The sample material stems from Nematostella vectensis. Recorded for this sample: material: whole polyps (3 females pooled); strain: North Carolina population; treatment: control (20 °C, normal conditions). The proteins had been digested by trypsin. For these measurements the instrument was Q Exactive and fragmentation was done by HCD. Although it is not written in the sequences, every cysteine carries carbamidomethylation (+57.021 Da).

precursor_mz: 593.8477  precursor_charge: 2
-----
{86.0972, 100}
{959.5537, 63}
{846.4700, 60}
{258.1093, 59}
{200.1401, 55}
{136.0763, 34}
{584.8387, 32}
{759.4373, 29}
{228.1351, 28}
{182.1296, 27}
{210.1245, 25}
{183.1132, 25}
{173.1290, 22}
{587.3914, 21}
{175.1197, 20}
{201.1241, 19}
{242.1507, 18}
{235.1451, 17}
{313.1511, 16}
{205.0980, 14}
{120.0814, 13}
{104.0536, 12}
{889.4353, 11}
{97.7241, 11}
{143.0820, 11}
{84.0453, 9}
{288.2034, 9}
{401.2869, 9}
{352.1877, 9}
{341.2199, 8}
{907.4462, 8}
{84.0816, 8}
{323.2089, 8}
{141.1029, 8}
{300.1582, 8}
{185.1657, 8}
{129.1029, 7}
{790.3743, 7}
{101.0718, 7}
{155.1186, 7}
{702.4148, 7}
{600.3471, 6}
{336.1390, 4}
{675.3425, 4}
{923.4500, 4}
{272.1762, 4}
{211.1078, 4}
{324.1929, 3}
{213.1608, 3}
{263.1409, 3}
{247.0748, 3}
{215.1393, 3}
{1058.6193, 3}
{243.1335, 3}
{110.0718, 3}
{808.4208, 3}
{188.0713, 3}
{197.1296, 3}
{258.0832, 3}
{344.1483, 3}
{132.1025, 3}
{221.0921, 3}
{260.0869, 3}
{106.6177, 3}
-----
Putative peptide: QVLSGDSVIIR
Confidence: 99%
Formula: C51H91N15O17
Monoisotopic mass: 1185.6717 Da
Precursor error: +7.7 ppm
Protein match: Staphylococcal nuclease domain-containing protein 1 (NEMVEDRAFT_v1g183195, A7RXU0)
Residues: 15-25
Organism: Nematostella vectensis
Precursor neutral mass: 1185.681 Da
Residues the ladder does not order: S7-V8
Peak labels:
| m/z | ion |
|---|---|
| 84.0453 | Q-NH3 immonium |
| 86.0972 | L/I immonium |
| 101.0718 | a1 |
| 173.1290 | int. LS-CO |
| 175.1197 | y1 |
| 183.1132 | int. LS-H2O |
| 185.1657 | int. VL-CO |
| 200.1401 | a2 |
| 201.1241 | int. LS |
| 210.1245 | b2-H2O |
| 211.1078 | b2-NH3 |
| 213.1608 | int. VL |
| 228.1351 | b2 |
| 260.0869 | int. SGD |
| 288.2034 | y2 |
| 323.2089 | b3-H2O |
| 324.1929 | b3-NH3 |
| 341.2199 | b3 |
| 401.2869 | y3 |
| 584.8387 | precursor-H2O²⁺ |
| 587.3914 | y5 |
| 702.4148 | y6 |
| 759.4373 | y7 |
| 846.4700 | y8 |
| 959.5537 | y9 |
| 1058.6193 | y10 |